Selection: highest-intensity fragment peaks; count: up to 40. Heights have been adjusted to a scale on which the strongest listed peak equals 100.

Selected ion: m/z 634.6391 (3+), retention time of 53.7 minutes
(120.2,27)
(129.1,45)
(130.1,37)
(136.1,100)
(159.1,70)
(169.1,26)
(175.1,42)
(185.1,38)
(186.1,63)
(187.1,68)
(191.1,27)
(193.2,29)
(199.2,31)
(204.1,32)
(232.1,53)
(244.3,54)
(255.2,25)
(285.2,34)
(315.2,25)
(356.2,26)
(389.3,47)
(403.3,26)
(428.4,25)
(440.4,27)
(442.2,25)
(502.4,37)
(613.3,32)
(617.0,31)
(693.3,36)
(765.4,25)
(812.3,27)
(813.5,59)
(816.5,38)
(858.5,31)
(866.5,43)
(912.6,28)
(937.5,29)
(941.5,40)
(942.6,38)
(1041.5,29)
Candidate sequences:
1. KSGSWFTYEGEQLGQGK, strong
PTMs: none | Calculated monoisotopic mass: 1900.8955 Da | Error: -0.0 ppm | Share of listed intensity explained: 34% | Bonds covered: 5 of 16 | Protein match: Protein RecA (recA, Q59560) | Species: Mycolicibacterium smegmatis | Observed mass: 1900.895 Da
Fragment assignments: 136.1 is Y immonium, 159.1 is W immonium, 389.3 is y4, 129.1 is y1-H2O, 816.5 is y8, 502.4 is y5, 693.3 is b6, 204.1 is y2, 199.2 is b2-NH3, 120.2 is F immonium, 315.2 is y3-NH3, 255.2 is b3-H2O

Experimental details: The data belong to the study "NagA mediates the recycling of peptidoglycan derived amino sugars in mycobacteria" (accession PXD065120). The specimen is from Mycolicibacterium smegmatis. Sample conditions: material: whole cells; medium: Middlebrook 7H9; time: mid-exponential phase (OD600 0.8); genotype: wild type. The digestion used trypsin. MS instrument: Orbitrap Fusion. Fragment tolerance: 0.5 m/z.